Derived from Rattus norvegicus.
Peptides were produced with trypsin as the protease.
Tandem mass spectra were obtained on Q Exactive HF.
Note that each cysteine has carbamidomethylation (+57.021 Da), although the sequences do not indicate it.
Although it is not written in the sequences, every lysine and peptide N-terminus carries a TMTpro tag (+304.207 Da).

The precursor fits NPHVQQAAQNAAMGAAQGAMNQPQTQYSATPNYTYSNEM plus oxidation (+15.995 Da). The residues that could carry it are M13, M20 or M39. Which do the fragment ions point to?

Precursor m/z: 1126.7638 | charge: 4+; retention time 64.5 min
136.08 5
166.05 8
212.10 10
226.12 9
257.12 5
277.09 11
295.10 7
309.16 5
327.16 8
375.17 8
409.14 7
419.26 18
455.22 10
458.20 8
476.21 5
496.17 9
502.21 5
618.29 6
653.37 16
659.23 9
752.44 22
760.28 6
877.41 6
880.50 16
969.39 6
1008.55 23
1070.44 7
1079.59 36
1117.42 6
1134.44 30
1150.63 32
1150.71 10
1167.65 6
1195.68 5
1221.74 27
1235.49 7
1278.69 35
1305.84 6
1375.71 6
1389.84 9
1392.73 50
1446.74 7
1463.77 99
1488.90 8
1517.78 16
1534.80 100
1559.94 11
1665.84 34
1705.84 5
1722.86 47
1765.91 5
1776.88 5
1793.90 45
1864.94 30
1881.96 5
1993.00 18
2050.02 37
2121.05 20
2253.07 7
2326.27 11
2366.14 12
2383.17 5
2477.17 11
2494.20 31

The site of modification is M39; the peptide is NPHVQQAAQNAAMGAAQGAMNQPQTQYSATPNYTYSNEM[Oxidation]. The fragment evidence, y9 at 1134.44, b21 at 2366.14 and b22 at 2494.20, agrees with M39 but not with M20. Localization to M39 is in line with b14 at 1722.86, b15 at 1793.90 and b18 at 2050.02; localization to M13 is not.

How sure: firm, 99%
Explained peaks: imm(Y) = 136.08; y1 = 166.05; PN internal = 212.10; QP internal = 226.12; QQ internal = 257.12; y2-18 = 277.09; y2 = 295.10; PNY internal = 375.17; y3 = 409.14; b1 = 419.26; QPQT internal = 455.22; TPNY internal = 476.21; y4 = 496.17; PQTQY internal = 618.29; b3 = 653.37; y5 = 659.23; b4 = 752.44; y6 = 760.28; b5 = 880.50; b6 = 1008.55; y9-64 = 1070.44; b7 = 1079.59; y9-17 = 1117.42; y9 = 1134.44; b8 = 1150.63; y10 = 1235.49; b9 = 1278.69; b10-17 = 1375.71; b10 = 1392.73; b11-17 = 1446.74; b11 = 1463.77; b12-17 = 1517.78; b12 = 1534.80; b13 = 1665.84; b14-17 = 1705.84; b14 = 1722.86; a15 = 1765.91; b15-17 = 1776.88; b15 = 1793.90; b16 = 1864.94; b17 = 1993.00; b18 = 2050.02; b19 = 2121.05; b21 = 2366.14; b22-17 = 2477.17; b22 = 2494.20